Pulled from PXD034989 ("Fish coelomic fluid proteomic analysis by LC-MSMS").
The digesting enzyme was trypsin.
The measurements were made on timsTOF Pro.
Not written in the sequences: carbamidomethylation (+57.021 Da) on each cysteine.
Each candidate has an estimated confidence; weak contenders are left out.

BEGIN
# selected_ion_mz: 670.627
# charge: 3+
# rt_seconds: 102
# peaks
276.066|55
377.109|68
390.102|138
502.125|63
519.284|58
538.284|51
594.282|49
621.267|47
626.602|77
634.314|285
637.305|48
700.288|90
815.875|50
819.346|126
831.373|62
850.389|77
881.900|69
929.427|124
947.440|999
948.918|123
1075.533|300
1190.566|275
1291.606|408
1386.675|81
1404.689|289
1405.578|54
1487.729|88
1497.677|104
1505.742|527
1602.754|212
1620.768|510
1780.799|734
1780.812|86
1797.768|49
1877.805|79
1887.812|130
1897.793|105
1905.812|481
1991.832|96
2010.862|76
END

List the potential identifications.
NDCDTLTDKPTDDRDTK, probability 0.99

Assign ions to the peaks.
y4 519.284, y5 634.314, y7 850.389, y8 947.440, y9 1075.533, y10 1190.566, y11 1291.606, y12 1404.689, y13 1505.742, y14 1620.768, y15 1780.799, b3 390.102, y8-H2O 929.427, y11-H2O++ 637.305, y12-H2O 1386.675, y13-H2O 1487.729, y14-H2O 1602.754, y15-H2O++ 881.900, y16-H2O 1877.805, int. DC 276.066, int. CDT 377.109, int. PTDDRD 700.288

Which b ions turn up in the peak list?
b3.